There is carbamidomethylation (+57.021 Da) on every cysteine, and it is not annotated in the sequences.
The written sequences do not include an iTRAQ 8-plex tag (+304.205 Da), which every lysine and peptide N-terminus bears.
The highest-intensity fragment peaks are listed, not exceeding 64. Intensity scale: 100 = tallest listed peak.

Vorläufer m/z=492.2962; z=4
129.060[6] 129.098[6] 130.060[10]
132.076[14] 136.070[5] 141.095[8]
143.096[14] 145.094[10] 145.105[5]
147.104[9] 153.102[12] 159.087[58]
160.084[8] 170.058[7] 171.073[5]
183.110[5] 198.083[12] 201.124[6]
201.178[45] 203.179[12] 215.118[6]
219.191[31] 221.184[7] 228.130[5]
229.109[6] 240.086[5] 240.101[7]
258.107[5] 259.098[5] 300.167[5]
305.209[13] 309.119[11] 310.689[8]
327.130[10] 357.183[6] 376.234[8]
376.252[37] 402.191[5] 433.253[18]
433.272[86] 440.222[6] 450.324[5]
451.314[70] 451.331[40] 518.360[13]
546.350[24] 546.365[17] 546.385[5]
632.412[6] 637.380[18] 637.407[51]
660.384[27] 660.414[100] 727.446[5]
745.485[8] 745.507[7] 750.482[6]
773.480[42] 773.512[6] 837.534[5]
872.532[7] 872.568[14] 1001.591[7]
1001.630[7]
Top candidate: AGLNIVEQSLWK
How sure: 99%
Modified residues: only the fixed ones
Elemental formula: C76[13C]14H148N22[15N]2O24
Monoisotopic mass: 1965.1509 Da
Precursor mass error: +2.4 ppm
Share of listed intensity explained: 34%
Explained peaks: 433.272 (b2); 451.314 (y1); 637.407 (y2); 773.480 (b5); 376.252 (b1); 546.350 (b3); 518.360 (a3); 745.485 (a5); 310.689 (y2-NH3²⁺); 1001.591 (b7); 750.482 (y3)

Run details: Biological source: Arachis hypogaea. Digestion enzyme: trypsin. Instrument: TripleTOF 5600.